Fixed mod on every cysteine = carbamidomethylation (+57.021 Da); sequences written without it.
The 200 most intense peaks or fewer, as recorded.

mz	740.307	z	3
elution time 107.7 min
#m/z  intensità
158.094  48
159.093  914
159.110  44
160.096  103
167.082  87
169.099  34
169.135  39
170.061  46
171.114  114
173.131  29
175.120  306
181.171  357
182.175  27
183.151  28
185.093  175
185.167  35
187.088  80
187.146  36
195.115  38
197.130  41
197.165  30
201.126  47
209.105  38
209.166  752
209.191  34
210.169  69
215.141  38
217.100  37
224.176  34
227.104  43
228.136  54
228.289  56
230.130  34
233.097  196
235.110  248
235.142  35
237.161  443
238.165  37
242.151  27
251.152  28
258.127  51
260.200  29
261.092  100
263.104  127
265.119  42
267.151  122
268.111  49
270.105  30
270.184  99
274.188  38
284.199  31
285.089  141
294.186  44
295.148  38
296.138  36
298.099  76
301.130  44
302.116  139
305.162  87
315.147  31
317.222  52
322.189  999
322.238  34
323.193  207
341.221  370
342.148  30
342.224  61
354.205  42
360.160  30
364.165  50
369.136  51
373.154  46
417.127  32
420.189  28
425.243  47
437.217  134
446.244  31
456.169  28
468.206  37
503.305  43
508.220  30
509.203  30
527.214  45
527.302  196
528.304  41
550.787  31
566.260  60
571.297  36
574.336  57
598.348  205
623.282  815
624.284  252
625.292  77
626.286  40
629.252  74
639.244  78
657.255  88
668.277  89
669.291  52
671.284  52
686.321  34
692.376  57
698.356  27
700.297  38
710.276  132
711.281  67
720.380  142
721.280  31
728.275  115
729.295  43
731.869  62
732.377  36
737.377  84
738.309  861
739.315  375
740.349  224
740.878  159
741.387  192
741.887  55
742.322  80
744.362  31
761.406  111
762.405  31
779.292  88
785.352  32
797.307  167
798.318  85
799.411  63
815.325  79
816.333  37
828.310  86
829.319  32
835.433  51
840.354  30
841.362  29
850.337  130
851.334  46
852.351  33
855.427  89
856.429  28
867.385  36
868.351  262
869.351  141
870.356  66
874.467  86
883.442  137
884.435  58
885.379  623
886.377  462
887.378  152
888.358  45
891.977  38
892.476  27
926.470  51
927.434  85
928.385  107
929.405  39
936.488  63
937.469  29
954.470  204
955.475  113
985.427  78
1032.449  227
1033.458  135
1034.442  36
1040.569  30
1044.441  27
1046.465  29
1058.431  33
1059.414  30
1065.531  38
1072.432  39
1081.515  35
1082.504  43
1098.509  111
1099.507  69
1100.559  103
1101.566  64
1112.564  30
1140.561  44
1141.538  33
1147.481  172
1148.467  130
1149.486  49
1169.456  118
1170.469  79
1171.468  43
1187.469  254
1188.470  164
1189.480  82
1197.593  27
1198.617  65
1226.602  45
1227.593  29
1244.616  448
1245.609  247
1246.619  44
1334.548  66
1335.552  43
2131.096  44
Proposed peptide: EMVCHASAWDFFDGEDFR (confidence 99%)
PTMs: only the fixed ones
Formula: C98H131N25O31S2
Monoisotopic mass: 2217.8884 Da
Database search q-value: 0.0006
From protein: Angiotensin-converting enzyme (B9X255)
Species: Bombyx mori
Neutral mass: 2217.899 Da
Residues whose order the peaks leave open: E1-M2, C4-H5, A6-S7, A8-W9
Peak assignments: 175.120 = y1 +R | 322.189 = y2 +F | 437.217 = y3 +D | 566.260 = y4 +E | 623.282 = y5 +G | 738.309 = y6 +D | 885.379 = y7 +F | 1032.449 = y8 +F | 1147.481 = y9 +D | 261.092 = b2 +EM | 360.160 = b3 +V | 657.255 = b5 +CH | 815.325 = b7 +AS | 1072.432 = b9 +AW | 1187.469 = b10 +D | 1334.548 = b11 +F | 158.094 = y1-NH3 | 305.162 = y2-NH3 | 420.189 = y3-NH3 | 721.280 = y6-NH3 | 508.220 = y8-NH3 2+ | 342.148 = b3-H2O | 639.244 = b5-H2O | 710.276 = b6-H2O | 797.307 = b7-H2O | 868.351 = b8-H2O | 1169.456 = b10-H2O | 233.097 = a2 | 1044.441 = a9 | 209.105 = int. HA | 230.130 = int. AW-CO | 235.110 = int. DF-CO | 258.127 = int. AW | 263.104 = int. DF | 267.151 = int. FF-CO | 270.105 = int. CH-CO | 295.148 = int. FF | 296.138 = int. HAS | 298.099 = int. CH | 302.116 = int. WD | 369.136 = int. CHA | 373.154 = int. AWD | 417.127 = int. DGED | 456.169 = int. CHAS | 468.206 = int. VCHA | 159.093 = Imm-W | 160.096 = Imm-W isotope | 323.193 = y2 isotope | 624.284 = y5 isotope | 625.292 = y5 2nd isotope | 711.281 = b6-H2O isotope | 739.315 = y6 isotope | 816.333 = b7 isotope | 869.351 = b8-H2O isotope | 870.356 = b8-H2O 2nd isotope | 886.377 = y7 isotope | 887.378 = y7 2nd isotope | 1033.458 = y8 isotope | 1170.469 = b10-H2O isotope | 1171.468 = b10-H2O 2nd isotope | 1188.470 = b10 isotope | 1189.480 = b10 2nd isotope | 1335.552 = b11 isotope

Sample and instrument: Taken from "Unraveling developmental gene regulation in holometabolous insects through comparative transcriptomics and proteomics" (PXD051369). This one is from Bombyx mori. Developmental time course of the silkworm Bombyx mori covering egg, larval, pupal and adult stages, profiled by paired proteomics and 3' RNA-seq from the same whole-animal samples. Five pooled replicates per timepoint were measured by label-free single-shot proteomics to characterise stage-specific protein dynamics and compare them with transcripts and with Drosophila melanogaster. Experimental condition: material: whole animal; time: egg, freshly laid (white); stage: egg. Enzymatic digestion was performed using trypsin. Spectra were recorded on Orbitrap Exploris 480 using HCD fragmentation.